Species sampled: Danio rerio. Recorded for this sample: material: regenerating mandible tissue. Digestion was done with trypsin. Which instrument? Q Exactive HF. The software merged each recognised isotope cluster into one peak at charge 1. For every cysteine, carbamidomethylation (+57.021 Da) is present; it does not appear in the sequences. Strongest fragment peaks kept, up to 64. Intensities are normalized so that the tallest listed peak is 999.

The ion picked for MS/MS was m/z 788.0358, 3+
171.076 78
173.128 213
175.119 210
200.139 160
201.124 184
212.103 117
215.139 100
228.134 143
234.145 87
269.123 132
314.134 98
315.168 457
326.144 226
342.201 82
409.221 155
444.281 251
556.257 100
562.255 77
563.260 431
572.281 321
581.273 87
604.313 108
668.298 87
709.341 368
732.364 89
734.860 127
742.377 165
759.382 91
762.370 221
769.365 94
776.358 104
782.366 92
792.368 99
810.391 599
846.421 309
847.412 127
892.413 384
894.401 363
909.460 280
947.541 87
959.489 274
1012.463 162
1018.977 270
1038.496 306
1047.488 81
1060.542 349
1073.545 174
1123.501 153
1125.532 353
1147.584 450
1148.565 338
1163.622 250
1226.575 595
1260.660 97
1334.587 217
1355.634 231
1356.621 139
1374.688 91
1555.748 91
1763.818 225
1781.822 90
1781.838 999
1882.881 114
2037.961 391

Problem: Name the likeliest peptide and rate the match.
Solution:
#1 GPGGGPGTPTDLETSEVTHYSFR (99%)

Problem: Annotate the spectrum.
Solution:
| m/z | ion |
|---|---|
| 175.119 | y1 |
| 409.221 | y3 |
| 572.281 | y4 |
| 709.341 | y5 |
| 810.391 | y6 |
| 909.460 | y7 |
| 1038.496 | y8 |
| 1125.532 | y9 |
| 563.260 | y9++ |
| 1226.575 | y10 |
| 1355.634 | y11 |
| 734.860 | y12++ |
| 792.368 | y13++ |
| 1781.838 | y15 |
| 1882.881 | y16 |
| 1018.977 | y18++ |
| 1047.488 | y19++ |
| 212.103 | b3 |
| 269.123 | b4 |
| 326.144 | b5 |
| 581.273 | b8 |
| 894.401 | b11 |
| 1763.818 | y15-H2O |
| 782.366 | prec-NH3+++ |
| 173.128 | int. VT-CO |
| 201.124 | int. VT |
| 314.134 | int. PTD |
| 556.257 | int. PTDLE |